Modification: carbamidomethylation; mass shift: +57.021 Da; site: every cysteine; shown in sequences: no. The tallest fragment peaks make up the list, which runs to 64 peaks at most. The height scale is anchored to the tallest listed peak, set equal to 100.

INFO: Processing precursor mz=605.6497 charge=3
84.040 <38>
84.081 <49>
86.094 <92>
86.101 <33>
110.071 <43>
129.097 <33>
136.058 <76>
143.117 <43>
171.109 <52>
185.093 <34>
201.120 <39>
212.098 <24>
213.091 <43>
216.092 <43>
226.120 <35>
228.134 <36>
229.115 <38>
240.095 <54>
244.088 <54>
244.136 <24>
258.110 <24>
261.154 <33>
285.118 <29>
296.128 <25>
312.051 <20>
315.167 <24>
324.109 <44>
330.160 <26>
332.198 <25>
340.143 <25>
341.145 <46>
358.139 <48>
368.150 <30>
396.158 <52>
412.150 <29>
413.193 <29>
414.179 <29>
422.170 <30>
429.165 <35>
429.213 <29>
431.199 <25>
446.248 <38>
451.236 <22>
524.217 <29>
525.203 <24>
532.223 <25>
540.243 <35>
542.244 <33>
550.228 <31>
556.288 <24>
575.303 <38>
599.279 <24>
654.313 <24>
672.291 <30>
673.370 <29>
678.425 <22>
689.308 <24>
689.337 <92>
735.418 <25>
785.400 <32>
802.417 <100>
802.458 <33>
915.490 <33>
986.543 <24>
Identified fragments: y2 +NK = 261.154, y3 +A = 332.198, y6 +NEN = 689.308, y7 +L = 802.417, y8 +L = 915.490, y9 +A = 986.543, b2 +GL = 171.109, y3-NH3 = 315.167, y4-NH3 = 429.213, y6-NH3 = 672.291, a2 = 143.117, int(NEN) = 358.139, Imm-K-NH3 = 84.081, Imm-L/I = 86.094
Proposed peptides:
#1 GLVEQTNSALLNENANK (90%)
Monoisotopic mass: 1813.9170 Da; Precursor error: +5.6 ppm; Intensity explained: 26%; Bonds covered: 7 of 16

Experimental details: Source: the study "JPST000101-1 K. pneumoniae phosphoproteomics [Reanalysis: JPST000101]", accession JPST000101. Sample from Klebsiella pneumoniae. The sample was digested using trypsin. Acquisition was done on TripleTOF 5600.